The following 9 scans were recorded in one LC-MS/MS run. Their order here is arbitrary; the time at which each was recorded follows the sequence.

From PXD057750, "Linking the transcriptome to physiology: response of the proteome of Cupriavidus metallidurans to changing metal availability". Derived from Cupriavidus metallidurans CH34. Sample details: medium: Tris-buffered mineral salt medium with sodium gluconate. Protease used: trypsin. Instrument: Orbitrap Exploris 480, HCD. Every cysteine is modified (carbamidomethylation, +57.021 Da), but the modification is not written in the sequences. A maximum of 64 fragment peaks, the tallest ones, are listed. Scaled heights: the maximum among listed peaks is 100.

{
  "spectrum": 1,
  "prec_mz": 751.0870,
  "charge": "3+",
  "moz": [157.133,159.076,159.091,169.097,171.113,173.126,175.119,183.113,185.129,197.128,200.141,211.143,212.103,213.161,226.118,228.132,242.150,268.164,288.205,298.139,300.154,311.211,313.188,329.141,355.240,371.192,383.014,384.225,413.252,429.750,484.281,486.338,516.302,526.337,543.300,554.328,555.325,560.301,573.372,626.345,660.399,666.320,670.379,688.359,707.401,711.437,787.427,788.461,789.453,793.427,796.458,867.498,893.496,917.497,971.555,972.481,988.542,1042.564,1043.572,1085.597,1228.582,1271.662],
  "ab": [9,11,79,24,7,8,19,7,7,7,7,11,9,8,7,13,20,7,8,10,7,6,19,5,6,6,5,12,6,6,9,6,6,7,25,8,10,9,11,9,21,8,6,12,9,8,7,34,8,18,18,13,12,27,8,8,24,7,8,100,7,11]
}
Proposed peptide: AGLAALGIEALWPAEQSSVVLR
Confidence: confident, 99%
Peaks accounted for:
internal-LA-CO	157.133
imm(W)	159.091
internal-PA	169.097
internal-GL	171.113
y_1	175.119
internal-LA	185.129
internal-VL	213.161
b_3	242.150
y_2	288.205
internal-PAE	298.139
internal-GIE	300.154
b_4	313.188
internal-GIEA	371.192
b_5	384.225
y_4	486.338
a_7	526.337
y_10++	543.300
b_7	554.328
y_5	573.372
y_6	660.399
y_7	788.461
b_9	796.458
b_10	867.498
y_8	917.497
y_9	988.542
y_10	1085.597
y_11	1271.662
tR = 153.7 min

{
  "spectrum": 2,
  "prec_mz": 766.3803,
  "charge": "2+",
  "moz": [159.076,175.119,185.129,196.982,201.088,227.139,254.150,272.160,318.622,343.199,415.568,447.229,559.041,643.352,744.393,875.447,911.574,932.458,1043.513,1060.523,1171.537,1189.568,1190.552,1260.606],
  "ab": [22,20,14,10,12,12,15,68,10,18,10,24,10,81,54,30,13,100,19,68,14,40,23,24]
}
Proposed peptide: SALAEQGMTPVGNTR
Confidence: confident, 99%
Peaks accounted for:
b_2	159.076
y_1	175.119
internal-AL	185.129
internal-AE	201.088
b_3-H2O	254.150
b_3	272.160
b_4	343.199
y_4	447.229
y_6	643.352
y_7	744.393
y_8	875.447
y_9	932.458
y_10-NH3	1043.513
y_10	1060.523
y_11-H2O	1171.537
y_11	1189.568
y_12	1260.606
tR = 46.9 min

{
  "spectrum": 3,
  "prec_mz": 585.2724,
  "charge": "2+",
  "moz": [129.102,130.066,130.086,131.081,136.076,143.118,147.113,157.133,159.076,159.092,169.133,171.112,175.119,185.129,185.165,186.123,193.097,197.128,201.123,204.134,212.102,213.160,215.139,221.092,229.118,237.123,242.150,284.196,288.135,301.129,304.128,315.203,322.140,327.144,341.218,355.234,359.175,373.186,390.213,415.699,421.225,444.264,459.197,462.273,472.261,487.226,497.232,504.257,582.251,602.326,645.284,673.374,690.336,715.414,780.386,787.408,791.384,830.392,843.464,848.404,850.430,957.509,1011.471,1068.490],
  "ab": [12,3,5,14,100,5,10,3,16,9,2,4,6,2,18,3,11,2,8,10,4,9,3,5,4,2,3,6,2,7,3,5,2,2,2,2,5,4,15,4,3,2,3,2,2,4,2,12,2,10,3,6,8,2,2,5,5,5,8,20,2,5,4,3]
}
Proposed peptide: TGYGTWNWGK
Confidence: confident, 99%
Peaks accounted for:
y_1-H2O	129.102
y_1-NH3	130.086
a_2	131.081
imm(Y)	136.076
y_1	147.113
b_2	159.076
imm(W)	159.092
y_2-H2O	186.123
internal-GY-CO	193.097
y_2	204.134
internal-GY	221.092
internal-TW	288.135
internal-WN	301.129
b_3-H2O	304.128
b_3	322.140
y_3-NH3	373.186
y_3	390.213
y_7-H2O++	415.699
internal-GTWN	459.197
y_4-NH3	487.226
y_8-H2O++	497.232
y_4	504.257
y_5	690.336
y_6	791.384
y_7-H2O	830.392
y_7	848.404
y_8	1011.471
y_9	1068.490
tR = 68.5 min

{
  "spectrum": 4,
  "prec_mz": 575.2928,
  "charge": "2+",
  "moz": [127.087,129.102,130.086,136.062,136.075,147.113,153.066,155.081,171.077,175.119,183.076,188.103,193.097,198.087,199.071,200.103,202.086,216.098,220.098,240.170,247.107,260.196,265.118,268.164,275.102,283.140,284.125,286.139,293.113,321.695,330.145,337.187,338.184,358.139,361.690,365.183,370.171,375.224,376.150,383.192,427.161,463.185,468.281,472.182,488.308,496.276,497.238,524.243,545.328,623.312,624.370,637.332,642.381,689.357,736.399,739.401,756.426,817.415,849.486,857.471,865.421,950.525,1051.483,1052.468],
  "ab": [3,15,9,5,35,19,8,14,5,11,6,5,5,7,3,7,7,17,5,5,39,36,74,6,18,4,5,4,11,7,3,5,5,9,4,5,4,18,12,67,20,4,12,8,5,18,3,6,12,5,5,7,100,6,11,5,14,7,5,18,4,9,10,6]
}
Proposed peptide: EYTNPGIDIK
Confidence: confident, 99%
Peaks accounted for:
internal-PG-CO	127.087
y_1-H2O	129.102
y_1-NH3	130.086
imm(Y)	136.075
y_1	147.113
internal-PG	155.081
internal-TN-CO	188.103
internal-TN-H2O	198.087
internal-TN	216.098
y_2	260.196
a_2	265.118
internal-PGI	268.164
b_2-H2O	275.102
internal-GID	286.139
b_2	293.113
y_6++	321.695
internal-TNPG	370.171
y_3	375.224
b_3-H2O	376.150
internal-PGID	383.192
y_4	488.308
internal-PGIDI	496.276
y_5	545.328
y_6-H2O	624.370
y_6	642.381
y_7-NH3	739.401
y_7	756.426
y_8	857.471
Probable second peptide in the scan: AQTIVVAEYR, 2+, precursor 575.32. Ions: y_1 175.119, b_2 200.103, y_2 338.184, y_5 637.332, y_6 736.399, y_7 849.486, y_8 950.525
tR = 51.5 min

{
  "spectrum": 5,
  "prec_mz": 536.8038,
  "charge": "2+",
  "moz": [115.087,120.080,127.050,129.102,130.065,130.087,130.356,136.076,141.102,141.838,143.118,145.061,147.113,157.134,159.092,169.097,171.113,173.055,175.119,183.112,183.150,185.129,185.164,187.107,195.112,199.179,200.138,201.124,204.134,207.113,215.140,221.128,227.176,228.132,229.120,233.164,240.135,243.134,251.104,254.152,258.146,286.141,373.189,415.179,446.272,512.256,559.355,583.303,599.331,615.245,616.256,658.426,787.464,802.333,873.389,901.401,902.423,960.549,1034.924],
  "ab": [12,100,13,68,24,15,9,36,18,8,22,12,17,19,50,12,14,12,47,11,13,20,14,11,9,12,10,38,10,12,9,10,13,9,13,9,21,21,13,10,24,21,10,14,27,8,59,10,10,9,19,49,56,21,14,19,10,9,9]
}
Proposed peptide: DGLEVLASIR
Confidence: confident, 99%
Peaks accounted for:
a_2	145.061
b_2	173.055
y_1	175.119
a_3	258.146
b_3	286.141
b_4	415.179
y_4	446.272
y_5	559.355
y_6	658.426
y_7	787.464
tR = 100.5 min

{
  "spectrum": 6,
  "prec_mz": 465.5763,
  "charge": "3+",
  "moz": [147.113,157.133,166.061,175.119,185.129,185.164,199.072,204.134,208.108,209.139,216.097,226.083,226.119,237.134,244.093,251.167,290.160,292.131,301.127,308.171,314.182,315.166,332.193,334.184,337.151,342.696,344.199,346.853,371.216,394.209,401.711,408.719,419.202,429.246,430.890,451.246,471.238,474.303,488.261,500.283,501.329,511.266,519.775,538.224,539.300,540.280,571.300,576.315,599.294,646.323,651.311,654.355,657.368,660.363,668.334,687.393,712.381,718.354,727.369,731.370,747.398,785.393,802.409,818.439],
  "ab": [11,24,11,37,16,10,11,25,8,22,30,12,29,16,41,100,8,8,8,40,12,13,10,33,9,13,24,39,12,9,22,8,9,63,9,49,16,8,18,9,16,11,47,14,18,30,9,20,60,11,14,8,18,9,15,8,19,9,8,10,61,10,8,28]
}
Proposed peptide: NEIHVDADIGRR
Confidence: confident, 99%
Peaks accounted for:
y_1	175.119
a_2	216.097
b_2-H2O	226.083
b_2	244.093
y_4++	251.167
y_6++	344.199
y_9+++	346.853
y_3-NH3	371.216
y_7++	401.711
y_8++	451.246
y_4	501.329
y_9-NH3++	511.266
y_9++	519.775
y_10++	576.315
y_6	687.393
y_7-NH3	785.393
y_7	802.409
tR = 35.8 min

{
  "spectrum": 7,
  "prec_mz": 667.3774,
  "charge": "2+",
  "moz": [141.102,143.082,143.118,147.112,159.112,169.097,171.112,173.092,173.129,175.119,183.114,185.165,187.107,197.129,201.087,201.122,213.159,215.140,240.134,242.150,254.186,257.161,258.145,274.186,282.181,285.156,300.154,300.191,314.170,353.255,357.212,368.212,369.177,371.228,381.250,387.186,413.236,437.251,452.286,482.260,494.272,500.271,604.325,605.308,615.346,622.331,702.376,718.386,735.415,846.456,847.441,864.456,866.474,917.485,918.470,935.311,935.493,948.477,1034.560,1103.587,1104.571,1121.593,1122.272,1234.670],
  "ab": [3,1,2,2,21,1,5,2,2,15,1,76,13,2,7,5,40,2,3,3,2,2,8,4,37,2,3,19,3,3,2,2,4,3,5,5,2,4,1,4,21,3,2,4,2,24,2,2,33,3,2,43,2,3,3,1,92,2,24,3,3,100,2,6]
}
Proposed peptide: VLSVAELQGYVR
Confidence: confident, 99%
Peaks accounted for:
internal-VA-CO	143.118
internal-SV-CO	159.112
internal-SV-H2O	169.097
internal-VA	171.112
internal-AE-CO	173.092
internal-LS-CO	173.129
y_1	175.119
internal-LS-H2O	183.114
a_2	185.165
internal-SV	187.107
internal-AE	201.087
internal-LS	201.122
b_2	213.159
internal-SVA-H2O	240.134
internal-LQ	242.150
y_2-NH3	257.161
internal-SVA	258.145
y_2	274.186
b_3-H2O	282.181
internal-VAE	300.154
b_3	300.191
internal-AEL	314.170
y_6++	368.212
internal-LSVA	371.228
b_4-H2O	381.250
internal-SVAE	387.186
internal-VAEL	413.236
y_3	437.251
b_5-H2O	452.286
y_4	494.272
y_5-NH3	605.308
y_5	622.331
y_6-NH3	718.386
y_6	735.415
y_7	864.456
y_8-H2O	917.485
y_8-NH3	918.470
y_8	935.493
y_9	1034.560
y_10-H2O	1103.587
y_10-NH3	1104.571
y_10	1121.593
y_11	1234.670
tR = 97.7 min

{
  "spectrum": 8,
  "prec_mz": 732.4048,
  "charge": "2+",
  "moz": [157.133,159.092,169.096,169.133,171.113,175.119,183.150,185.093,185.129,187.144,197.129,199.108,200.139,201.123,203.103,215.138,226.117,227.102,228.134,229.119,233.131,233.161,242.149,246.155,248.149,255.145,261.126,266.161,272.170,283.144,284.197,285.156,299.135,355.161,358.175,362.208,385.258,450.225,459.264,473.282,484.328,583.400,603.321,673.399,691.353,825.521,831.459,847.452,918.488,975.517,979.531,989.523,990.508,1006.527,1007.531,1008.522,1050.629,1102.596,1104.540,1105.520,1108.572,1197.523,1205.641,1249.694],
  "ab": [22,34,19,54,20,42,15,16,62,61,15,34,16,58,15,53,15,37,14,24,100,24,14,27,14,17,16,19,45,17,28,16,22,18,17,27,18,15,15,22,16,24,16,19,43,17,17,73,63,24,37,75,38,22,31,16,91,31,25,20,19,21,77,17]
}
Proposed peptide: TIFIAAGVGSFQPR
Confidence: confident, 99%
Peaks accounted for:
y_1	175.119
a_2	187.144
b_2-H2O	197.129
b_2	215.138
internal-AGV	228.134
y_2-NH3	255.145
y_2	272.170
internal-AGVG	285.156
b_3	362.208
y_6	691.353
y_8	847.452
y_9	918.488
y_10	989.523
y_11	1102.596
tR = 106.6 min

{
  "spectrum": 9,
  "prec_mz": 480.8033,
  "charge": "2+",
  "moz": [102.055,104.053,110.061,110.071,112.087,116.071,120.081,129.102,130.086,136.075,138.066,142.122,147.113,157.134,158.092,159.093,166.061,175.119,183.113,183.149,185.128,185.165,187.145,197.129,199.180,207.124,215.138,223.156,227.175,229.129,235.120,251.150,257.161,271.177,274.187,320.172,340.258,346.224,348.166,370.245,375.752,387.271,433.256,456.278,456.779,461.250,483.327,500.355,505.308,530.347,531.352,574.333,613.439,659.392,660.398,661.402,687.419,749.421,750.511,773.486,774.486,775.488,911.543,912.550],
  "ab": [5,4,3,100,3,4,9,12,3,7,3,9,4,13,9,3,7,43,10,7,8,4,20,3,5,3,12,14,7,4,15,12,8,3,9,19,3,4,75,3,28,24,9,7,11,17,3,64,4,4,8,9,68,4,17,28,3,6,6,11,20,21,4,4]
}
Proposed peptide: [Gln->pyro-Glu]-QVHLLLVR
Confidence: confident, 99%
Peaks accounted for:
imm(H)	110.071
imm(R-NH3)	112.087
y_1-NH3	158.092
y_1	175.119
a_2	183.113
internal-LL-CO	199.180
internal-HL-CO	223.156
internal-LL	227.175
internal-HL	251.150
y_2-NH3	257.161
y_2	274.187
a_3	320.172
internal-LLL	340.258
b_3	348.166
y_3-NH3	370.245
y_6++	375.752
y_3	387.271
a_4	433.256
b_4	461.250
y_4-NH3	483.327
y_4	500.355
b_5	574.333
y_5	613.439
b_6	687.419
tR = 93.2 min